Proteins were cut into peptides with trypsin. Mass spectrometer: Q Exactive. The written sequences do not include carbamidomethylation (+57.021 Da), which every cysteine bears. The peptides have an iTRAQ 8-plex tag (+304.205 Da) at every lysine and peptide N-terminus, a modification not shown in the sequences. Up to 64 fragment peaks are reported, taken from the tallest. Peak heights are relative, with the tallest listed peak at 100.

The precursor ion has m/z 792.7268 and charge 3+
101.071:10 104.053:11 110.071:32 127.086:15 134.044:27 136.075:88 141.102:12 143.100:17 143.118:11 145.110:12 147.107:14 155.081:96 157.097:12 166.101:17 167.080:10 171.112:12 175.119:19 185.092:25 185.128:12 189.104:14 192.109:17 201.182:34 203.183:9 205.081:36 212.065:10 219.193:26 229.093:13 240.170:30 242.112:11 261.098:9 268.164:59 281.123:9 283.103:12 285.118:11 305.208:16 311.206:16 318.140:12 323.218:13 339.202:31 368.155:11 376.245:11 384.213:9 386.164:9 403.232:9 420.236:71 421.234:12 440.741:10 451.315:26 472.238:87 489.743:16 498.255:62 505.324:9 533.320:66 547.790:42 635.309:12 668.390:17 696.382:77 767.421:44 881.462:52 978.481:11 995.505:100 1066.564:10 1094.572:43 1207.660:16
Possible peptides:
  DLYANNVLSGGTTMYPGIAD, secure, 99%
Modified residues: only the fixed ones | Formula: C97[13C]7H162N25[15N]O35S | Calculated mass: 2375.1622 Da | Error: -1.5 ppm | Explained intensity: 62% | Bond coverage: 12 of 19 | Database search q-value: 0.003 | Specificity: one end was not made by the enzyme | Order not shown by the fragments: S9-M14, P16-I18
Peak identities:
b6	995.505
internal-PG	155.081
Y immonium	136.075
y5	472.238
b3	696.382
b1	420.236
b2	533.320
internal-PGI	268.164
b5	881.462
b4	767.421
b7	1094.572
y2	205.081
internal-PGIA	339.202
y1	134.044
a3	668.390
cleaved tag	305.208
b8	1207.660
internal-PG-28	127.086
internal-NN	229.093
y6	635.309
internal-IA	185.128
internal-GI	171.112
M immonium	104.053
b6-17	978.481
internal-GI-28	143.118
a2	505.324